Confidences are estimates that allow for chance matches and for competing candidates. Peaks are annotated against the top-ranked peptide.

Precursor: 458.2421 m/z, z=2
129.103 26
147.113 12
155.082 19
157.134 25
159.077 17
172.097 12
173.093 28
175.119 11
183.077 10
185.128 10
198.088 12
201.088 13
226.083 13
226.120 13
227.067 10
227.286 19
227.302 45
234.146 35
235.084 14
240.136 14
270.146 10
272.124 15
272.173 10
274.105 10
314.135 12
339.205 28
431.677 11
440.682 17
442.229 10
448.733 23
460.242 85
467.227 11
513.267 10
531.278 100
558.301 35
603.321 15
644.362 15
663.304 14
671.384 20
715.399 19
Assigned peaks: 147.11 [y1 +K]; 234.15 [y2 +S]; 460.24 [y4 +PE]; 531.28 [y5 +A]; 644.36 [y6 +I]; 715.40 [y7 +A]; 201.09 [b2 +EA]; 272.12 [b3 +A]; 129.10 [y1-H2O]; 442.23 [y4-H2O]; 513.27 [y5-H2O]; 183.08 [b2-H2O]; 173.09 [a2]; 157.13 [internal AI-CO]; 185.13 [internal AI]; 314.14 [internal PES]
Match: EAAIAPESK
Chance of being right: 99%
Alternatives: nothing close
Molecular formula: C39H66N10O15
Theoretical neutral mass: 914.4709 Da
Precursor error: -1.4 ppm
Explained intensity: 51%
Cleavages seen: 6 of 8
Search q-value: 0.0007
Stretches of unproven order: E1-A2, P6-E7

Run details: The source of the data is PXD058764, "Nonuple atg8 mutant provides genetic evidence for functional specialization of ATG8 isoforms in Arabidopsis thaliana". Species: Arabidopsis thaliana. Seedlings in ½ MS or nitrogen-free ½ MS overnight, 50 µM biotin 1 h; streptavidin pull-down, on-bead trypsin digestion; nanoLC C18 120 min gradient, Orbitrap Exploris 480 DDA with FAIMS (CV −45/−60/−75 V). Recorded for this sample: strain: Col-0; material: seedlings, 7-day-old; extract: streptavidin pull-down of biotinylated proteins, on-bead trypsin digest. Digestion was done with trypsin. Instrument used: Orbitrap Exploris 480. Fragmentation used: HCD.